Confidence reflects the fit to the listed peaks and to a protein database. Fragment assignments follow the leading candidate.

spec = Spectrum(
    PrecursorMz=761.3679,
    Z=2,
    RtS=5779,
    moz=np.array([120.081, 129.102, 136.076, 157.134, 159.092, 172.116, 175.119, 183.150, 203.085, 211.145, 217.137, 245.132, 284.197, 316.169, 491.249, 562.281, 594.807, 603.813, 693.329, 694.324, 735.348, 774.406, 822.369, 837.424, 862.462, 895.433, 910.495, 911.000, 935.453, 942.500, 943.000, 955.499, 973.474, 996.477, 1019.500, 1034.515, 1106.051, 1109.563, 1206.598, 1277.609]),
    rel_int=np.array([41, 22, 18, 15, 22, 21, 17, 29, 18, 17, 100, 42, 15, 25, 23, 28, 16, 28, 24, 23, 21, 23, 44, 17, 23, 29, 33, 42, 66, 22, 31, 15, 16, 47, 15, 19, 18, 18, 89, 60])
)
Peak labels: 491.249 (y5); 562.281 (y6 +A); 693.329 (y7 +M); 822.369 (y8 +E); 935.453 (y9 +I); 1034.515 (y10 +V); 1277.609 (y13 +AGD); 245.132 (b2 +ML); 316.169 (b3 +A); 129.102 (y1-H2O); 217.137 (a2)
Sequence: MLAGDVIEMATGEGK
ID confidence: firm, 99%
PTMs: none
Monoisotopic mass: 1520.7215 Da
Mass error: -0.1 ppm
Explained intensity: 38%
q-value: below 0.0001
Protein: Protein translocase subunit SecA 2 (secA2, P9WGP3)
Taxon: Mycobacterium tuberculosis
Measured neutral mass: 1520.721 Da
Residues the ladder does not order: M1-L2, G4-D5, T11-K15

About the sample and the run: The sample is from Mycobacterium tuberculosis H37Rv. The protein sample was treated with trypsin for digestion. Measured on Orbitrap Eclipse.